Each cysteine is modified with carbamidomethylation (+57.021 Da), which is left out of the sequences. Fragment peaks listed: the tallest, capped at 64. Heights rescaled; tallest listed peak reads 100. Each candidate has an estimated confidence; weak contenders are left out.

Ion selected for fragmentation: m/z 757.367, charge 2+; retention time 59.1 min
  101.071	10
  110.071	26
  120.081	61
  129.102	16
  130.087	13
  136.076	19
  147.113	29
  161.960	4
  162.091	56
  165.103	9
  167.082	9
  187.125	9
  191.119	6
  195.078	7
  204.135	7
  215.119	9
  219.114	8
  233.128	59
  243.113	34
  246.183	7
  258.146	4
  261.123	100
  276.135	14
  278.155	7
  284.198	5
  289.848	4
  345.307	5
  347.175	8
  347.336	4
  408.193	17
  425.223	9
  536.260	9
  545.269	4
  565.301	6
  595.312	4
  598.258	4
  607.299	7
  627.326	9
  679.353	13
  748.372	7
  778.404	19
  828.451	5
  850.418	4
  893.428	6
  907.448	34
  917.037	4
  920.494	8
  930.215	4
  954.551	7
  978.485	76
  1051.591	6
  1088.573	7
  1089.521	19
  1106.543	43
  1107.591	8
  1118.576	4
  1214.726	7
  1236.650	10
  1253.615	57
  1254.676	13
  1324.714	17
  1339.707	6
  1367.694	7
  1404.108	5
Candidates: {"(ac)-FAFQAEVNRMMK": "99%"}
Modifications: acetylation on the N-terminus; Calculated mass: 1512.7217 Da; Source protein: Endoplasmin (HSP90B1, P14625); Residues: 76-87; Protein's organism: Homo sapiens; Order not fixed by the main ion series: F1-A2, V7-N8, R9-M10
Matched peaks:
101.07	imm(Q)
120.08	imm(F)
129.10	y1-H2O+
130.09	y1-NH3+
147.11	y1+
162.09	a1+
191.12	int AF-CO
219.11	int AF
233.13	a2+
243.11	b2-H2O+
261.12	b2+
276.14	int FQ
278.16	y2+
408.19	b3+
545.27	y9-NH3++
565.30	y4+
748.37	precursor-H2O++
778.40	y6+
907.45	y7+
978.49	y8+
1089.52	y9-NH3+
1106.54	y9+
1253.62	y10+

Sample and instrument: The sample material stems from Homo sapiens. Digestion was done with trypsin. Fragmentation method: HCD.